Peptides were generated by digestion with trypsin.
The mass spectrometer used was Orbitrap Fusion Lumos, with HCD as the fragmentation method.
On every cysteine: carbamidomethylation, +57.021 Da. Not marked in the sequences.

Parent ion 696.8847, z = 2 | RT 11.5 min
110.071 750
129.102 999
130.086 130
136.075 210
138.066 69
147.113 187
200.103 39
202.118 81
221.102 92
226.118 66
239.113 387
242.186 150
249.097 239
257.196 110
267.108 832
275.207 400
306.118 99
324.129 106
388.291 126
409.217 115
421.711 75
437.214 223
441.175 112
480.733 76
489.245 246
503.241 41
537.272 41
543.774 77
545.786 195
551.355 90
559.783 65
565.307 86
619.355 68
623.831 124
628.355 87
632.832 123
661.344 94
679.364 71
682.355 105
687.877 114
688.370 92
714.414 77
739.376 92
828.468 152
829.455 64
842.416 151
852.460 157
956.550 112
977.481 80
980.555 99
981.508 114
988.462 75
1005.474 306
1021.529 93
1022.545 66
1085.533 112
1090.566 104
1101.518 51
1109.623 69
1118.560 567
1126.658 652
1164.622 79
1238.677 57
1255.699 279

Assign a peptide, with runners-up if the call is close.
HEGLKNYYLKK
Probability correct: 99%

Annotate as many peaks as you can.
110.07 imm. H
129.10 y1-H2O
130.09 y1-NH3
136.08 imm. Y
147.11 y1
239.11 a2
242.19 internal LK
249.10 b2-H2O
257.20 y2-H2O
267.11 b2
275.21 y2
306.12 b3-H2O
324.13 b3
388.29 y3
409.22 a4
421.71 b7++
437.21 b4
441.18 internal NYY
503.24 b8++
551.36 y4
559.78 b9++
565.31 b5
619.36 y10-H2O++
623.83 b10++
628.36 y10++
661.34 b6-H2O
687.88 parent-H2O++
688.37 parent-NH3++
714.41 y5
828.47 y6
842.42 b7
956.55 y7
977.48 a8
1005.47 b8
1090.57 a9
1109.62 y9-NH3
1118.56 b9
1126.66 y9
1238.68 y10-NH3
1255.70 y10

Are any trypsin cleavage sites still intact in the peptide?
The enzyme failed to cut after K5 and K10, giving a count of 2.

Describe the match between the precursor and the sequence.
A theoretical m/z of 696.8853 puts the error at -0.9 ppm.